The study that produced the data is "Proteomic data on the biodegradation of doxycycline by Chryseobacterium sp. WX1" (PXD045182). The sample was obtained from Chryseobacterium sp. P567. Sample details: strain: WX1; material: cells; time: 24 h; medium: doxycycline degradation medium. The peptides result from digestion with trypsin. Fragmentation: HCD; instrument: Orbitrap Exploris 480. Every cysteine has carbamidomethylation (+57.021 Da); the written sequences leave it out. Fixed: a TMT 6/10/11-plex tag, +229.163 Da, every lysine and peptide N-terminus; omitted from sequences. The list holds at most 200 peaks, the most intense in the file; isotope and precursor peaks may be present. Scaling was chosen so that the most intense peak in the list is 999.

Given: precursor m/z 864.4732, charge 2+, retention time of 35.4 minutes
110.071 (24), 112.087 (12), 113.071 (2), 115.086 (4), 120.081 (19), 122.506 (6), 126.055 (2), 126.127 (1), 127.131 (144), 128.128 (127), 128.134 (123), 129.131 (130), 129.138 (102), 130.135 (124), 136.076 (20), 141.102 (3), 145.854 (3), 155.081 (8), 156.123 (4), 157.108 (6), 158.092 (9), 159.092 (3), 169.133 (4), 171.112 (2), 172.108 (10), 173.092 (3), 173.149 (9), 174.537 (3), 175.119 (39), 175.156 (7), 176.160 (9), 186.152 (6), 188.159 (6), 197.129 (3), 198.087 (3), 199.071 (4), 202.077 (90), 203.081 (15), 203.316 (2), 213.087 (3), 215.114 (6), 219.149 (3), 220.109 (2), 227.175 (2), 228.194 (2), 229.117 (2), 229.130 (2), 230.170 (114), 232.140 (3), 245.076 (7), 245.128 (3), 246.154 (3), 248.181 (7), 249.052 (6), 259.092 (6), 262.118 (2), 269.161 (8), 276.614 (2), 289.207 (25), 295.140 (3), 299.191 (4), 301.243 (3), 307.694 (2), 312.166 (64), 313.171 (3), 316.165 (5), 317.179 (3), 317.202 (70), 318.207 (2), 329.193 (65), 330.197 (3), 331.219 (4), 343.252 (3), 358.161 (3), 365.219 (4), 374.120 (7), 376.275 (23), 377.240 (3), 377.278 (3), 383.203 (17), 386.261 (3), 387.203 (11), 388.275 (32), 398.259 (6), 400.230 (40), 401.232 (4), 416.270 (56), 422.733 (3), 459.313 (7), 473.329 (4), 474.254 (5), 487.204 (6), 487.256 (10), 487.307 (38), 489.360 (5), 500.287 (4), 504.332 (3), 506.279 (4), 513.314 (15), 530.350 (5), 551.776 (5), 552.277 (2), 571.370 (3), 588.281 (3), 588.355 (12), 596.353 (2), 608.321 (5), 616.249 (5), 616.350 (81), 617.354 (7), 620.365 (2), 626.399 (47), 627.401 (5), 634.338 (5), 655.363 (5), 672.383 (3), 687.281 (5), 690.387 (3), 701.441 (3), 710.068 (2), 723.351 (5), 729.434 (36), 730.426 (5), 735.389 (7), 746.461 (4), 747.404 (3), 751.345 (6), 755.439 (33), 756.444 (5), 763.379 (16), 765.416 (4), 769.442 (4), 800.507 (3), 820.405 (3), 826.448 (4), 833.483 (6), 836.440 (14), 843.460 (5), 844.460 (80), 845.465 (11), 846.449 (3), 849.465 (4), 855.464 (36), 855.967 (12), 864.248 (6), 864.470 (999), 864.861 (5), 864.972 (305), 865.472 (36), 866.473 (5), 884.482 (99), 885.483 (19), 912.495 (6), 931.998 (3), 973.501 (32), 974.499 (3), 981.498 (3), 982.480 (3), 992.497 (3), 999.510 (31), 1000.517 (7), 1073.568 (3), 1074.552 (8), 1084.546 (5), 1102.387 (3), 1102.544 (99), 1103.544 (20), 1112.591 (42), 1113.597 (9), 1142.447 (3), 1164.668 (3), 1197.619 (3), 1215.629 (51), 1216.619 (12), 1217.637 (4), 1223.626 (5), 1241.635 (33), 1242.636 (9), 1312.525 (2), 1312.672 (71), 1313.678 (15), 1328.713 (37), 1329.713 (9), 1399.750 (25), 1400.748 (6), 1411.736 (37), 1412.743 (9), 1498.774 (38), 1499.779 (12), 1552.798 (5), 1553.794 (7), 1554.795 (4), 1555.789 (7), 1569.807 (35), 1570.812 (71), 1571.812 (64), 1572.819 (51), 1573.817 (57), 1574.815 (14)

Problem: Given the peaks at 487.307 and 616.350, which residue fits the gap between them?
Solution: With a residue mass of 129.043, glutamate (E) matches the gap of 129.043.

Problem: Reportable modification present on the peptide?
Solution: No modifications to list.

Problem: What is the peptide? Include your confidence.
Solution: SVAEIDEEILAPGR
Match confidence: 99%
Alternative assignments: none close

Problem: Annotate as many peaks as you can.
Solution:
175.12 → y1
232.14 → y2
329.19 → y3
400.23 → y4
513.31 → y5
626.40 → y6
755.44 → y7
884.48 → y8
999.51 → y9
1112.59 → y10
1241.64 → y11
1312.67 → y12
1411.74 → y13
317.20 → b1
416.27 → b2
487.31 → b3
616.35 → b4
729.43 → b5
844.46 → b6
973.50 → b7
1102.54 → b8
1215.63 → b9
1328.71 → b10
1399.75 → b11
157.11 → y1-H2O
158.09 → y1-NH3
215.11 → y2-NH3
312.17 → y3-NH3
383.20 → y4-NH3
981.50 → y9-H2O
982.48 → y9-NH3
1223.63 → y11-H2O
398.26 → b2-H2O
826.45 → b6-H2O
1197.62 → b9-H2O
289.21 → a1
388.28 → a2
459.31 → a3
588.36 → a4
701.44 → a5
1074.55 → a8
855.46 → precursor-H2O 2+
864.47 → precursor 2+
155.08 → int. PG
171.11 → int. VA
227.18 → int. IL
229.12 → int. ID
245.08 → int. DE
259.09 → int. EE
358.16 → int. EID
374.12 → int. DEE
487.20 → int. EIDE
112.09 → imm(R-NH3)
230.17 → tag ion
126.13 → tag reporter
127.13 → tag reporter
128.13 → tag reporter
128.13 → tag reporter
129.13 → tag reporter
129.14 → tag reporter
130.14 → tag reporter
313.17 → y3-NH3 iso1
318.21 → b1 iso1
330.20 → y3 iso1
401.23 → y4 iso1
617.35 → b4 iso1
627.40 → y6 iso1
756.44 → y7 iso1
845.47 → b6 iso1
855.97 → precursor-H2O 2+ iso1
864.97 → precursor 2+ iso1
865.47 → precursor 2+ iso2
885.48 → y8 iso1
974.50 → b7 iso1
1000.52 → y9 iso1
1103.54 → b8 iso1
1113.60 → y10 iso1
1242.64 → y11 iso1
1313.68 → y12 iso1
1329.71 → b10 iso1
1400.75 → b11 iso1
1412.74 → y13 iso1

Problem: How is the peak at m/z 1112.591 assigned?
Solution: The signal at m/z 1112.591 corresponds to y10, namely the last 10 residues (IDEEILAPGR), charge 1+.

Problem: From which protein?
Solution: ATP-binding protein (EU348_08260, A0A411DLJ6, Chryseobacterium indologenes), residues 275 to 288.

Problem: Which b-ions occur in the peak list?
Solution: b1, b2, b3, b4, b5, b6, b7, b8, b9, b10 and b11.